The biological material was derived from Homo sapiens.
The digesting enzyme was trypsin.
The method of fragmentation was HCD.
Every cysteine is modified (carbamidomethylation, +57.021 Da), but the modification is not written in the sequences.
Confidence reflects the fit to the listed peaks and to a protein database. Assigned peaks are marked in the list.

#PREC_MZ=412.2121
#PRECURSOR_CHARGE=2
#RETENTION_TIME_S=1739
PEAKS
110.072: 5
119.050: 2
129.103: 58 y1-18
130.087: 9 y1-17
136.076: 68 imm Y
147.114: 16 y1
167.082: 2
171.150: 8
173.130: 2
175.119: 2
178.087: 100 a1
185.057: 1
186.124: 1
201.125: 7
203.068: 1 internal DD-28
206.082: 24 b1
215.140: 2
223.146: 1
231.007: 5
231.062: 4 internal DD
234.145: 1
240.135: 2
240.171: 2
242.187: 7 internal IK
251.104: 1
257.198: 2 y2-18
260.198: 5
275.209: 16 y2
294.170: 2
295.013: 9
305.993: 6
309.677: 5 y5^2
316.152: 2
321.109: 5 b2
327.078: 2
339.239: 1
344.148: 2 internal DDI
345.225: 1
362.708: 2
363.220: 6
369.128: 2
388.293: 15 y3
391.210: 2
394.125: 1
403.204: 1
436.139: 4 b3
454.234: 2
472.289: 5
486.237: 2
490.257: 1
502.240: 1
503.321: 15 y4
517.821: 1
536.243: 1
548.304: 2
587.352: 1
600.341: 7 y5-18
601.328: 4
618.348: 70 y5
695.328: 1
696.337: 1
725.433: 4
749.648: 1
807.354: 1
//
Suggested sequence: (ac)-YDDIKK (very high)
PTMs: acetylation on the N-terminus | Mass error: -3.3 ppm | Share of listed intensity explained: 79% | Species: Homo sapiens | Observed mass: 822.410 Da | Order not fixed by the main ion series: none